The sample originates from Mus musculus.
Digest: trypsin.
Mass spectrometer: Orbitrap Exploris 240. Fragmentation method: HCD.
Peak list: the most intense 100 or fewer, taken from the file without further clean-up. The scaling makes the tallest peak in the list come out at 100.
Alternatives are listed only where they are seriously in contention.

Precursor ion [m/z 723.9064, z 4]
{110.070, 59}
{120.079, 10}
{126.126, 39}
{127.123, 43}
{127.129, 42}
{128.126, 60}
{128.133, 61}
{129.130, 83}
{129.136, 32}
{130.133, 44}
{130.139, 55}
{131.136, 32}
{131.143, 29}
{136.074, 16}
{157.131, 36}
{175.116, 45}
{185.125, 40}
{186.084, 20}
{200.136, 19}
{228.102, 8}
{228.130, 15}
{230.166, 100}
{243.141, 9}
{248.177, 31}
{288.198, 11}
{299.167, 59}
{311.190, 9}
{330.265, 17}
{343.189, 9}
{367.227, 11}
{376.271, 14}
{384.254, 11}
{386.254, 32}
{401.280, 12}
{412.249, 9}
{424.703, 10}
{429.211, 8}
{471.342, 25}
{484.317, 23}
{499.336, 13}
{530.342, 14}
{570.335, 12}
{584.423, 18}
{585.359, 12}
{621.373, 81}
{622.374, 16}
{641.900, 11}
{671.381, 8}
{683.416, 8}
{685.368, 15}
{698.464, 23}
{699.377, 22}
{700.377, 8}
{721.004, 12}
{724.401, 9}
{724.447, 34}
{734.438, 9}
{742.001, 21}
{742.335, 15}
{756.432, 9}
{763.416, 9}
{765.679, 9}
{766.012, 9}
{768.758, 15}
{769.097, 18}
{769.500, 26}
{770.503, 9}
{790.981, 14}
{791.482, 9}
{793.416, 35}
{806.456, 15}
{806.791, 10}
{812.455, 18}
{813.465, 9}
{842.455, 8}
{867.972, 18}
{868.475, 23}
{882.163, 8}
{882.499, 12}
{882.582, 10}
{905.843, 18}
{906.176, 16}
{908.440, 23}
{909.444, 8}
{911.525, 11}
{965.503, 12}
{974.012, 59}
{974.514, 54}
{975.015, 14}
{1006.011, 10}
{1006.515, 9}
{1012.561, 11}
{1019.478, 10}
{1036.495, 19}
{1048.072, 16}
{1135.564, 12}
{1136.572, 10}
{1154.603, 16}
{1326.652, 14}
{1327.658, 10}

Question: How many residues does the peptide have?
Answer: Residue count: 21.

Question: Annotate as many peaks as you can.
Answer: 175.116 [y1 +R], 288.198 [y2 +I], 401.280 [y3 +I], 685.368 [y5 +HM[Oxidation]], 343.189 [y5^2], 429.211 [y7^2 +GD], 1006.011 [y15^2], 185.125 [b2 +IA], 299.167 [b3 +N], 412.249 [b4 +L], 882.582 [b6 +LK[TMT6plex]], 790.981 [b10^2], 384.254 [y3-NH3], 484.317 [y4-CH4SO], 621.373 [y5-CH4SO], 311.190 [y5-CH4SO^2], 793.416 [y7-CH4SO], 908.440 [y8-CH4SO], 1036.495 [y9-CH4SO], 1135.564 [y10-CH4SO], 974.012 [y15-CH4SO^2], 157.131 [a2], 570.335 [K[TMT6plex]PD internal], 584.423 [LLK[TMT6plex] internal], 683.416 [LK[TMT6plex]PD internal], 698.464 [NLLK[TMT6plex] internal], 699.377 [PDK[TMT6plex]E internal], 812.455 [PDK[TMT6plex]EI internal], 911.525 [PDK[TMT6plex]EIV internal], 110.070 [H immonium], 230.166 [intact tag], 126.126 [tag reporter], 127.123 [tag reporter], 127.129 [tag reporter], 128.126 [tag reporter], 128.133 [tag reporter], 129.130 [tag reporter], 129.136 [tag reporter], 130.133 [tag reporter], 130.139 [tag reporter], 131.136 [tag reporter], 131.143 [tag reporter], 622.374 [y5-CH4SO M+1], 700.377 [PDK[TMT6plex]E internal M+1], 791.482 [b10^2 M+1], 813.465 [PDK[TMT6plex]EI internal M+1], 909.444 [y8-CH4SO M+1], 974.514 [y15-CH4SO^2 M+1], 975.015 [y15-CH4SO^2 M+2], 1006.515 [y15^2 M+1], 1136.572 [y10-CH4SO M+1]

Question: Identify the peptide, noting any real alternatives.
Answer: IANLLK[TMT6plex]PDK[TMT6plex]EIVQDGDHM[Oxidation]IIR
Confidence in the match: near certain

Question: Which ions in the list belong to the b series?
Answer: b2, b3, b4, b6 and b10.

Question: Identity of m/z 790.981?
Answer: m/z: 790.981 | Ion: b10^2 | Description: the first 10 residues (IANLLKPDKE), charge 2+

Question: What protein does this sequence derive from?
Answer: Retinol-binding protein 1 (Rbp1, Q00915), residues 33 to 53.